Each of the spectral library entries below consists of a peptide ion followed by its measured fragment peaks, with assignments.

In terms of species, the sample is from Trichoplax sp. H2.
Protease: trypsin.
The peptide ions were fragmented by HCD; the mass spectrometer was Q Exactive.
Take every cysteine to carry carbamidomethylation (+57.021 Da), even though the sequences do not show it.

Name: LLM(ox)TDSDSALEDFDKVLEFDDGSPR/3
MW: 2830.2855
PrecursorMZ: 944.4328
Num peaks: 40
199.179 999 a2
201.123 105
227.174 533 b2
249.089 237 internal-M(ox)T
255.145 133 y2-NH3
261.125 178 internal-LM(ox)
263.102 110 internal-DF
272.170 115 y2
295.060 104
329.184 102
359.194 96
374.208 464 b3
397.209 117
416.223 983 y4
419.136 100
507.763 92
531.248 512 y5
571.696 100
632.325 100
659.865 100
793.346 500 y7
841.402 120
848.378 121
863.051 156
878.419 123
922.400 581 y8
976.968 148 y17++
1020.481 193 y18++
1035.466 567 y9
1077.399 115
1077.972 129
1078.489 170
1121.504 561 y20++
1134.541 226 y10
1157.529 190
1179.022 462 y21++
1221.562 129
1229.550 758 y22++
1303.562 513
1639.721 116
Confidence in the match: 0.99

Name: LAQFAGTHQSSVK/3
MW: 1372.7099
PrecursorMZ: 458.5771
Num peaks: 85
70.066 67
72.081 105 immonium V
74.061 13 y1++
83.061 14
84.045 86 immonium Q-NH3
84.077 11
84.081 231 immonium K-NH3
86.097 999 immonium L/I
86.101 12
87.056 13
89.071 47
96.754 16
96.759 17
101.071 129 immonium Q
102.055 35
110.071 83 immonium H
119.049 13
120.081 75 immonium F
129.065 12 internal-AG
129.102 260 y1-H2O
130.086 167 y1-NH3
136.076 663
143.118 121
147.044 19
147.113 202 y1
157.134 151 a2
166.050 11
171.113 17
173.092 18
175.119 58
183.075 10
185.129 95 b2
187.108 15 internal-SV
191.117 15 internal-FA-CO
196.144 15
197.128 44
199.181 68
200.103 63 internal-AQ
201.087 11
201.124 12
216.134 11
219.112 44 internal-FA
230.080 141
230.128 12
231.112 57
234.144 100
246.181 17 y2
247.107 20
248.139 21
249.160 36
261.156 12
274.206 11
311.105 17
318.473 11
343.186 35 y6++
345.179 11
347.228 18
373.207 15
391.198 19
406.126 11
413.210 13 y8-H2O++
420.242 20 y4
422.219 19 y8++
422.722 20 y8++ M+1
426.209 68
432.184 12
440.143 11
448.735 10 y9-H2O++
449.252 41
473.234 17
476.270 15
508.172 11
530.294 11 y5-H2O
531.271 49 y10++
548.296 10 y5
560.265 21
569.190 11
586.788 20 y11-NH3++
605.312 48 b12-H2O++
637.301 16
640.303 21
685.366 15 y6
688.345 12
689.311 11
752.336 17
Confidence in the match: 0.99

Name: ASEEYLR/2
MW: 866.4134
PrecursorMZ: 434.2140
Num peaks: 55
70.066 335
72.081 123
74.061 49
74.559 30
83.061 306
84.045 436 immonium E-H2O
84.081 321
86.060 54
86.097 999 immonium L/I
96.757 148
101.071 127
102.055 547 immonium E
102.478 31
104.272 32
104.438 30
110.072 200
113.071 243
120.081 66
129.102 335
130.049 36
130.086 118
131.082 798 a2
136.076 430 immonium Y
141.066 247 b2-H2O
143.118 331
147.113 157
157.133 70
158.092 65 y1-NH3
159.076 535 b2
167.106 29
171.076 44
173.128 37
175.119 667 y1
176.125 29
185.128 50
189.086 317 internal-SE-CO
195.077 40
199.070 118 internal-SE-H2O
212.138 31
217.082 191 internal-SE
231.124 43
233.129 43
241.081 112
258.147 44
261.970 53
271.177 48 y2-NH3
288.203 307 y2
388.252 31
451.265 556 y3
452.021 35
475.285 61
562.288 36
580.307 485 y4
626.799 30
709.347 128 y5
Confidence in the match: 0.99

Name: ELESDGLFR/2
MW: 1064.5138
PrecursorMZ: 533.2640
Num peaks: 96
74.061 13
84.045 131 immonium E-H2O
84.081 98
86.097 999 immonium L/I
86.101 16
87.056 13
87.095 12
88.040 40 immonium D
96.756 73
101.071 13
102.055 275 a1
110.071 24
115.087 15
120.081 138 immonium F
129.066 14
129.102 189
130.049 13
130.086 42
136.076 562
141.065 14
147.113 73
149.045 17
155.081 36
157.133 11
158.092 15 y1-NH3
159.091 24
169.134 14
171.076 22
171.148 17
173.092 114
173.128 21
175.119 159 y1
179.881 10
181.060 10
183.149 11
185.165 19
189.087 19 internal-ES-CO
197.128 208
199.071 13 internal-ES-H2O
199.181 11
201.086 124
201.124 18
211.141 13
215.139 214 a2
217.081 20 internal-ES
221.084 16
223.107 16
225.044 13
225.123 98 b2-H2O
226.155 13
228.134 14
229.117 14
239.095 24
240.134 14
242.665 23
243.133 50 b2
244.165 157
249.160 269
262.150 36
274.187 14
277.154 45
284.124 15
322.189 79 y2
326.167 17
329.186 11
354.166 12 b3-H2O
375.237 19
381.255 13
431.176 15
435.266 13
484.324 70
486.291 14
487.261 44
492.293 138 y4
516.001 10
523.304 24
575.308 10
586.332 51
607.320 73 y5
626.397 41
637.343 12
673.400 14
694.353 136 y6
733.365 11
748.945 12
750.384 21
751.393 42
787.415 48
788.419 98
798.409 45
805.377 17 y7-H2O
823.393 83 y7
864.475 50
951.485 42
952.473 16
999.093 11
Confidence in the match: 0.99

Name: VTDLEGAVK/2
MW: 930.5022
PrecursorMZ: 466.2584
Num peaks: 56
70.066 223
72.081 999 immonium V
74.061 105 immonium T
84.045 79 immonium E-H2O
84.081 109 immonium K-NH3
86.097 386 immonium L/I
87.056 24
93.440 22
96.757 100
102.056 44 immonium E
104.053 37
110.072 124
111.091 23
120.081 987
126.307 20
128.107 164
129.102 160 y1-H2O
130.087 45 y1-NH3
136.076 21
144.699 21
147.113 100 y1
147.649 19
155.082 31
162.963 18
165.688 19
173.128 320 a2
175.119 104
181.060 43
185.056 40
185.165 95
187.108 33
199.071 39
199.180 38
201.123 187 b2
210.025 28
217.081 570
217.132 19
245.076 847
245.100 41
245.129 32
246.180 32 y2
270.647 501
344.179 92
374.240 82 y4
386.214 80
443.235 234
456.251 24
503.286 26 y5
523.259 85
540.288 912
579.187 22
616.365 98 y6
687.350 28
731.396 75 y7
742.627 26
818.439 24
Confidence in the match: 0.99